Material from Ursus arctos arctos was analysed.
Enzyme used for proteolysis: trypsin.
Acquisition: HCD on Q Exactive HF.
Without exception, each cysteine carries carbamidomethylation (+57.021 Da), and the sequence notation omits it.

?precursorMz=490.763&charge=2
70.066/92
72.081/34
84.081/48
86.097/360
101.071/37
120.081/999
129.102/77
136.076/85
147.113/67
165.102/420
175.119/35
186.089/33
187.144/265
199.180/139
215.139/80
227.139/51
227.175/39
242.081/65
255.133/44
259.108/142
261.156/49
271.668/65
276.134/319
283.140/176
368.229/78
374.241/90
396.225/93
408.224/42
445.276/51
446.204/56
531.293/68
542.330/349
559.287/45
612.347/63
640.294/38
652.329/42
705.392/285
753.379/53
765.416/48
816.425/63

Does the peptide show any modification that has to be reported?
No, there is none to report.

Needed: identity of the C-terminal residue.
Lysine, symbol K.

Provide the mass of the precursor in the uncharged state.
Mass (neutral) 979.511 Da, computed as (m/z − 1.00728) × 2.

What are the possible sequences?
- FQYPANIK: 0.99

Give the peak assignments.
70.066 imm(P), 84.081 imm(K-NH3), 86.097 imm(L/I), 101.071 imm(Q), 120.081 imm(F), 129.102 y1-H2O, 136.076 imm(Y), 147.113 y1, 186.089 int(AN), 259.108 b2-NH3, 271.668 y5(2+), 276.134 b2, 283.140 int(PAN), 374.241 y3, 396.225 int(PANI), 445.276 y4, 446.204 int(YPAN), 542.330 y5, 705.392 y6, 816.425 y7-NH3

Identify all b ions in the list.
b2.

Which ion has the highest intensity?
m/z 120.081 is labelled imm(F), which refers to the immonium ion of phenylalanine.

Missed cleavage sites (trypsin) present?
No.

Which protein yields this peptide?
Platelet-activating factor acetylhydrolase (PLA2G7, A0A452R793, Ursus americanus), residues 324 to 331 (shared; other genes: 1).